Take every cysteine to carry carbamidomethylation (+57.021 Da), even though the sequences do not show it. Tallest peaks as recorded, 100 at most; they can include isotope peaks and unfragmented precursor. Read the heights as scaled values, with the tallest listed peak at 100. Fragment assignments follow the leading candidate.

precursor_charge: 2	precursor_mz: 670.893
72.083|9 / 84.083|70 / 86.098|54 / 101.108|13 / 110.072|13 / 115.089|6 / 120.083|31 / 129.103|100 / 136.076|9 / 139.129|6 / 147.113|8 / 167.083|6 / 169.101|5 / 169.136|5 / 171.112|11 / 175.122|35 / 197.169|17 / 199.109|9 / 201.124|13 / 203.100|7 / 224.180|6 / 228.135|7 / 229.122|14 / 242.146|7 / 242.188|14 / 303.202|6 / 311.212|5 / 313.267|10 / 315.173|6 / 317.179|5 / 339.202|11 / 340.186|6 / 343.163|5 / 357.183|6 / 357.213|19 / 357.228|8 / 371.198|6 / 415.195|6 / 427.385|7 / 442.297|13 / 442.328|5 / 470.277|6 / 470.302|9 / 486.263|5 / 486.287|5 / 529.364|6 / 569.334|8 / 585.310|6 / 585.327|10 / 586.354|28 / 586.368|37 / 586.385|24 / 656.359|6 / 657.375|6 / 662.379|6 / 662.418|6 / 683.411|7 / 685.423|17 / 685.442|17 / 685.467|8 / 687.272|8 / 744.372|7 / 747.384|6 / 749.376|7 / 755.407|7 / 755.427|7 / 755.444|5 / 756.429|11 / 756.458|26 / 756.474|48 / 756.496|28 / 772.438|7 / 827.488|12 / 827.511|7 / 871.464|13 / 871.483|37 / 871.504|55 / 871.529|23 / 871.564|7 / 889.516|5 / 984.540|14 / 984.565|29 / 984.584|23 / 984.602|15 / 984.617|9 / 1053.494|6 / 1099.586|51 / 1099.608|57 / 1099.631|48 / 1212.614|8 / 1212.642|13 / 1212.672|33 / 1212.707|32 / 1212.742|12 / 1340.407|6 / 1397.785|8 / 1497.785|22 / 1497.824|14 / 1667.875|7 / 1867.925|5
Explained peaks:
72.083 Imm-V
86.098 Imm-L/I
101.108 a(1)
175.122 y(1)
224.180 b(2)-H2O
228.135 int AVG
242.188 b(2)
339.202 b(3)-H2O
340.186 b(3)-NH3
343.163 int DAVG
357.213 b(3)
470.302 b(4)
569.334 y(6)-NH3
585.327 b(5)
586.368 y(6)
656.359 b(6)
662.379 prec-NH3²⁺
685.442 y(7)
755.427 b(7)
756.474 y(8)
871.504 y(9)
984.584 y(10)
1099.608 y(11)
1212.707 y(12)
ID: KLDLDAVGGILAR (0.99)
Theoretical neutral mass: 1339.7823 Da
Bond coverage: 8 of 12
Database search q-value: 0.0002
Protein match: ATP-dependent 6-phosphofructokinase (pfkA, A0ABM9H484)
Protein positions: 51-63
Taxon: Streptomyces globisporus
Precursor neutral mass: 1339.771 Da

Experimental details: Material from Streptomyces globisporus was analysed. Sample conditions: material: mycelium; setting: rhizosphere isolate of wild medicinal plants; medium: ISP-4 broth; time: 3 days growth; extract: intracellular proteins, tryptic digest. Proteolysis: trypsin. Acquisition was done on TripleTOF 5600.